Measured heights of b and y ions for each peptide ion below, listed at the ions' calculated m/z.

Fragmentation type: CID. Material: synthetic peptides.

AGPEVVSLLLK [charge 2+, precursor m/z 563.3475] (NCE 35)
260.197 3 y2
336.736 3 y6(2+)
355.161 4 b4
373.281 4 y3
450.792 2 y8(2+)
454.230 12 b5
486.365 5 y4
499.318 100 y9(2+)
527.829 9 y10(2+)
553.298 16 b6
573.397 11 y5
640.330 3 b7
672.465 32 y6
753.414 2 b8
771.534 12 y7
866.498 4 b9
900.576 3 y8
979.582 5 b10
997.629 1 y9

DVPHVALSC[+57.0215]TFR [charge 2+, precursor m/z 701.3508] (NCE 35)
449.214 4 b4
545.777 8 y9(2+)
548.283 8 b5
583.266 3 y4
594.303 100 y10(2+)
619.320 4 b6
643.837 9 y11(2+)
670.298 9 y5
732.404 3 b7
783.382 7 y6
819.436 1 b8
854.419 27 y7
953.487 14 y8
1090.546 3 y9
1187.599 2 y10

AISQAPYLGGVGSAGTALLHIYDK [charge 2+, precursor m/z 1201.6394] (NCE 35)
400.219 1 b4
425.203 10 y3
471.256 14 b5
538.287 14 y4
568.309 2 b6
644.848 1 y12(2+)
675.346 30 y5
722.893 5 y14(2+)
731.372 7 b7
751.404 1 y15(2+)
788.430 20 y6
836.457 5 y17(2+)
844.456 16 b8
901.478 19 b9
917.989 4 y18(2+)
932.999 2 b20(2+)
958.499 9 b10
966.515 100 y19(2+)
972.551 23 y8
989.541 2 b21(2+)
1002.033 40 y20(2+)
1057.568 28 b11
1066.063 12 y21(2+)
1071.073 6 b22(2+)
1073.599 7 y9
1109.579 65 y22(2+)
1114.589 5 b12
1128.587 16 b23(2+)
1130.620 31 y10
1166.121 10 y23(2+)
1272.658 6 b14
1288.690 16 y12
1329.680 4 b15
1345.711 69 y13
1430.727 4 b16
1444.779 17 y14
1501.765 27 b17
1558.822 77 y16
1614.849 5 b18
1671.906 21 y17
1727.933 9 b19
1834.970 5 y18
1864.992 9 b20
1932.023 47 y19
1978.076 12 b21

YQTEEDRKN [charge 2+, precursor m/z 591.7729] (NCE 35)
261.156 2 y2
292.129 38 b2
331.167 1 y5(2+)
393.177 8 b3
417.257 29 y3
446.212 13 y7(2+)
510.241 7 y8(2+)
522.219 3 b4
525.746 19 b8(2+)
532.284 14 y4
651.262 2 b5
661.326 18 y5
766.289 13 b6
790.369 22 y6
891.417 100 y7
922.390 5 b7
1019.475 1 y8
1050.485 3 b8

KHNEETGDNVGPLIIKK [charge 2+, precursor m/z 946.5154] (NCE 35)
388.292 4 y3
501.376 2 y4
509.247 1 b4
638.289 4 b5
639.789 2 b12(2+)
696.331 11 b13(2+)
711.513 4 y6
739.337 6 b6
752.873 19 b14(2+)
768.534 12 y7
796.358 1 b7
809.415 22 b15(2+)
813.938 12 y15(2+)
867.603 3 y8
873.463 21 b16(2+)
882.468 100 y16(2+)
911.385 19 b8
981.646 22 y9
1025.428 3 b9
1096.672 2 y10
1124.497 11 b10
1153.694 6 y11
1181.518 5 b11
1254.742 9 y12
1383.784 5 y13
1391.655 3 b13
1504.739 9 b14
1512.827 4 y14
1617.823 6 b15
1626.870 7 y15

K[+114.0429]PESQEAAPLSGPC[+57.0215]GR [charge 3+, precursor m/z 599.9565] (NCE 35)
245.116 2 y4(2+)
317.142 2 y6(2+)
340.198 2 b2
373.684 3 y7(2+)
407.190 1 b6(2+)
422.211 100 y8(2+)
442.709 6 b7(2+)
457.729 12 y9(2+)
469.241 34 b3
478.228 50 b8(2+)
489.224 20 y4
493.248 2 y10(2+)
526.754 5 b9(2+)
546.245 44 y5
556.273 3 b4
583.296 31 b10(2+)
626.812 35 b11(2+)
633.277 31 y6
655.323 22 b12(2+)
684.331 1 b5
729.836 1 y14(2+)
746.361 4 y7
778.362 1 y15(2+)
783.865 3 b14(2+)
813.374 3 b6
843.414 57 y8
884.411 5 b7
914.451 2 y9
955.448 47 b8

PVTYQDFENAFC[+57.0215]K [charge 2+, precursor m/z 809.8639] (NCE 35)
298.176 14 b3
307.143 13 y2
454.212 20 y3
461.239 8 b4
515.719 1 y8(2+)
525.249 13 y4
579.748 5 y9(2+)
589.298 16 b5
639.292 30 y5
661.280 3 y10(2+)
704.325 31 b6
711.803 11 y11(2+)
761.338 3 y12(2+)
768.334 24 y6
851.393 6 b7
915.403 53 y7
980.436 12 b8
1030.430 77 y8
1094.479 7 b9
1158.488 52 y9
1165.516 18 b10
1312.584 10 b11
1321.552 48 y10
1422.599 100 y11
1472.615 7 b12
1521.668 4 y12

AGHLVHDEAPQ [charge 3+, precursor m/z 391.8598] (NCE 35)
147.076 2 y1
244.129 5 y2
365.685 3 b7(2+)
430.206 4 b8(2+)
465.725 100 b9(2+)
514.251 25 b10(2+)
523.257 10 y9(2+)
930.443 3 b9

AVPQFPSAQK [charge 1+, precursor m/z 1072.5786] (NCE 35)
530.293 24 y5
543.293 1 b5
677.362 10 y6
798.414 3 b8
902.473 100 y8
926.473 4 b9

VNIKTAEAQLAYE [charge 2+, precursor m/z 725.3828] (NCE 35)
214.119 2 b2
311.124 44 y2
327.203 6 b3
382.161 10 y3
414.235 1 b8(2+)
455.298 4 b4
478.264 7 b9(2+)
495.245 23 y4
534.806 16 b10(2+)
556.345 11 b5
562.285 4 y10(2+)
570.325 70 b11(2+)
618.827 11 y11(2+)
623.304 20 y5
627.382 14 b6
651.856 85 b12(2+)
675.849 3 y12(2+)
694.341 24 y6
756.425 24 b7
823.383 9 y7
827.462 24 b8
894.420 4 y8
955.521 40 b9
995.468 10 y9
1068.605 35 b10
1123.563 8 y10
1139.642 100 b11
1236.647 4 y11
1302.705 4 b12

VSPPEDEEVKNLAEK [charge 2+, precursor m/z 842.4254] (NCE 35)
574.320 2 y5
700.849 2 y12(2+)
702.414 2 y6
749.375 100 y13(2+)
792.891 10 y14(2+)
801.483 2 y7
982.436 1 b9
1059.568 4 y9
1110.531 1 b10
1174.595 1 y10
1400.690 4 y12

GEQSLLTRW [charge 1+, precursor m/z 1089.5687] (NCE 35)
462.246 1 y3
515.246 2 b5
628.330 3 b6
688.414 2 y5
729.378 2 b7
775.446 3 y6
885.479 21 b8
903.505 100 y7

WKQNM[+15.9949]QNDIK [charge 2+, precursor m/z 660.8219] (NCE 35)
260.197 41 y2
315.182 17 b2
375.224 3 y3
443.240 12 b3
489.267 6 y4
531.227 7 b8(2+)
557.283 4 b4
567.782 17 y9(2+)
587.769 4 b9(2+)
617.325 10 y5
704.318 3 b5
764.361 4 y6
832.377 4 b6
878.404 28 y7
946.420 3 b7
1006.462 55 y8
1061.447 100 b8
1174.531 22 b9

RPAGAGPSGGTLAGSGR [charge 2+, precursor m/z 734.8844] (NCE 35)
359.696 15 y8(2+)
447.231 15 y5
453.257 8 b5
510.278 15 b6
511.773 8 b12(2+)
547.291 8 b13(2+)
560.315 8 y6
656.834 23 y16(2+)
661.363 8 y7
694.363 15 b8
718.384 23 y8
751.385 8 b9
775.406 15 y9
808.406 8 b10
909.454 23 b11
959.490 31 y11
1016.512 38 y12
1022.538 38 b12
1087.549 8 y13
1093.575 54 b13
1144.571 31 y14
1150.596 23 b14
1215.608 31 y15
1237.628 15 b15
1294.650 31 b16
1312.660 100 y16